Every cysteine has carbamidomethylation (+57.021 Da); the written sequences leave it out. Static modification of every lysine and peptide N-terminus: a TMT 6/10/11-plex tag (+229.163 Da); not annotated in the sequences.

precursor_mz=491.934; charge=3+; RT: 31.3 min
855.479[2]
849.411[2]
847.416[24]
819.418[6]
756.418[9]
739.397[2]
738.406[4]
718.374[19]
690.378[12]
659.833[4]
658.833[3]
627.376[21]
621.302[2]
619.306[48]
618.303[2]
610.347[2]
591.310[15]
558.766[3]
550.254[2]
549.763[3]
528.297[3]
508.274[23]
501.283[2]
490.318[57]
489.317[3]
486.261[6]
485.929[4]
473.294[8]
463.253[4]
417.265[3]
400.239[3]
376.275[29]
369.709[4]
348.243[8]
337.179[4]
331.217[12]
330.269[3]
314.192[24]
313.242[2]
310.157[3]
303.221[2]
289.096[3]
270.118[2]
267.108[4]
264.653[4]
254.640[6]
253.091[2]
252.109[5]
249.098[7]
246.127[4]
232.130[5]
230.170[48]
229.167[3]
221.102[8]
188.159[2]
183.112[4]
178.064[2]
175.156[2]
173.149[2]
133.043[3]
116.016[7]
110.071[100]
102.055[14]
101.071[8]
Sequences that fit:
1) TCQVEHNK (prob. 99%)
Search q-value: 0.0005
Peptide ends: one end was not made by the enzyme
Stretches of unproven order: C2-Q3
Peak assignments:
101.071: immonium Q
102.055: immonium E
110.071: immonium H
133.043: immonium C(cam)
230.170: cleaved tag
249.098: internal EH-H2O
252.109: internal HN
267.108: internal EH
289.096: internal CQ
303.221: a1
314.192: y3^2
331.217: b1
369.709: y4-H2O^2
376.275: y1
463.253: a2
473.294: y2-NH3
485.929: precursor-H2O^3
486.261: precursor-NH3^3
490.318: y2
549.763: b7^2
591.310: a3
610.347: y3-NH3
619.306: b3
627.376: y3
690.378: a4
718.374: b4
738.406: y4-H2O
739.397: y4-NH3
756.418: y4
819.418: a5
847.416: b5
855.479: y5

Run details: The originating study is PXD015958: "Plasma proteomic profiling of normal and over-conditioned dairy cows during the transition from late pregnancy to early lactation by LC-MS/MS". The specimen is from Bos taurus. Recorded for this sample: strain: Holstein; material: blood plasma. Proteins were proteolysed with trypsin. Spectrometer: Q Exactive Plus.